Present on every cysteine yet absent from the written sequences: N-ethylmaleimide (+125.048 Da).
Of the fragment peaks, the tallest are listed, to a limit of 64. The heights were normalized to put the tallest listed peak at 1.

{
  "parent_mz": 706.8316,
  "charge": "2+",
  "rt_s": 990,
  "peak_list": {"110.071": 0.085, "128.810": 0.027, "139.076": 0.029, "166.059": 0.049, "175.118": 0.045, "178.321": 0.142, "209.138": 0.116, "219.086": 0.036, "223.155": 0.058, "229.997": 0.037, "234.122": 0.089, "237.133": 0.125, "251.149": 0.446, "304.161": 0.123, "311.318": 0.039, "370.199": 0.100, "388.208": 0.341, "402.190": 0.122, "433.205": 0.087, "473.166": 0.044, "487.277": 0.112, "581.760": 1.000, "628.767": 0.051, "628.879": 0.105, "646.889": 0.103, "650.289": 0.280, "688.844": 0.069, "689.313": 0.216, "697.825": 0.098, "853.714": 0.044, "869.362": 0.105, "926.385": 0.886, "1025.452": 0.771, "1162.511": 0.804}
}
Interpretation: LHHVGGYTDEER
Probability: 99%
Could also be: nothing close
PTMs: none; Precursor mass error: +0.4 ppm; Bonds covered: 8 of 11; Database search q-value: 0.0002; Order not fixed by the main ion series: G6-D9
Peak labels:
- y10²⁺, 581.760
- y8, 926.385
- y10, 1162.511
- y9, 1025.452
- b2, 251.149
- b3, 388.208
- y11²⁺, 650.289
- int HV, 237.133
- y2, 304.161
- int HV-CO, 209.138
- b4, 487.277
- y7, 869.362
- b3-H2O, 370.199
- p-H2O²⁺, 697.825
- y3, 433.205
- immonium H, 110.071
- a2, 223.155
- y1, 175.118

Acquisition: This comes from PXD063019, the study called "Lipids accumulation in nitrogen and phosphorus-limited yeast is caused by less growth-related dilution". Organisms in this study: Yarrowia lipolytica and Rhodotorula toruloides. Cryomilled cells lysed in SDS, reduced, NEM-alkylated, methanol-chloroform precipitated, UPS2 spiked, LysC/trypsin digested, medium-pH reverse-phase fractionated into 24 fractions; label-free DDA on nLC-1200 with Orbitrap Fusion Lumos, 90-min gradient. Recorded for this sample: strain: IFO0880; material: cells; method: label-free data-dependent acquisition, Orbitrap Fusion Lumos. Digest: trypsin. Frag. method: HCD.